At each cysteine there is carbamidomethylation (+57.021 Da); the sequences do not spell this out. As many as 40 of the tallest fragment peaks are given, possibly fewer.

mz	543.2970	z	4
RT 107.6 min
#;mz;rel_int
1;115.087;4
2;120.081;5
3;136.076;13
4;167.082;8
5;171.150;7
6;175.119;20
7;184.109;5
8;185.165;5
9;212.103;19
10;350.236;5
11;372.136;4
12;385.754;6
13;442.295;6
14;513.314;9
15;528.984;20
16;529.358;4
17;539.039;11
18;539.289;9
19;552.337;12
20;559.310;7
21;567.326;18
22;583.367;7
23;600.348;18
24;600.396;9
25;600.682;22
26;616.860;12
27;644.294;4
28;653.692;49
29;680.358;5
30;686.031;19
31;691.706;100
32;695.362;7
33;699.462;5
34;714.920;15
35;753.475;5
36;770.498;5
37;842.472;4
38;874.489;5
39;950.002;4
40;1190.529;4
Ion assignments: immonium Y at 136.076 | y1 at 175.119 | a2 at 184.109 | b2 at 212.103 | y6++ at 350.236 | b3 at 372.136 | y7++ at 385.754 | y8++ at 442.295 | y14+++ at 528.984 | y4 at 529.358 | p-NH3++++ at 539.039 | p-NH3++++ isotope at 539.289 | y10++ at 552.337 | y15+++ at 567.326 | y5-NH3 at 583.367 | y16+++ at 600.348 | y5 at 600.396 | y16+++ isotope at 600.682 | y11++ at 616.860 | b11++ at 644.294 | y17+++ at 653.692 | y18+++ at 691.706 | y6 at 699.462 | y13++ at 714.920 | y7-NH3 at 753.475 | y7 at 770.498
ID: PNCVDRPVEGYLAVAVVRR (99%)
Chemical formula: C94H156N30O27S
Theoretical neutral mass: 2169.1477 Da
From protein: Lactotransferrin (LTF, P02788)
Residues: 444-462

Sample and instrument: Species sampled: Homo sapiens. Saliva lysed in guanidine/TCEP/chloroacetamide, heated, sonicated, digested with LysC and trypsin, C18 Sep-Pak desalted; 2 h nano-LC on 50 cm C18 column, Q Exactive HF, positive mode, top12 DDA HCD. Conditions of this sample: material: stimulated saliva; extract: LysC and trypsin digest; method: nano-LC C18 reversed phase, Q Exactive HF, top12 DDA HCD. The peptide ions were fragmented by HCD.